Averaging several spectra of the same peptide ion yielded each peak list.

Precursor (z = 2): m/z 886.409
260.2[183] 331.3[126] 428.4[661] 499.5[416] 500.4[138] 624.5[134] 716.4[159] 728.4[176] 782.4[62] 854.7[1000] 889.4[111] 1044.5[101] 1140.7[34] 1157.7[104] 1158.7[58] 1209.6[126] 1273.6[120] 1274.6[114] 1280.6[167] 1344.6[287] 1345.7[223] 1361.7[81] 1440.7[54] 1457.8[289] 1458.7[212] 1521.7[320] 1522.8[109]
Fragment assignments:
260.2	y2
331.3	y3
428.4	y4
499.5	y5
500.4	y5 iso1
716.4	b6
728.4	y7
1044.5	b10
1140.7	y12-NH3
1157.7	y12
1158.7	y12 iso1
1273.6	b12
1274.6	b12 iso1
1344.6	b13
1345.7	b13 iso1
1361.7	y14
1521.7	y15
1522.8	y15 iso1
Interpretation: HIC(cam)GM(ox)TGDGVNDAPALK (confidence 0.99)
Mods: carbamidomethylation on C3 and oxidation on M5
Formula: C72H118N22O26S2
Calculated monoisotopic mass: 1770.8029 Da
Backbone bonds with an ion: 9 of 16

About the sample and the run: Organism of origin: Zea mays. The data were collected using HCD fragmentation. MS2 resolution: low (0.5 m/z tolerance).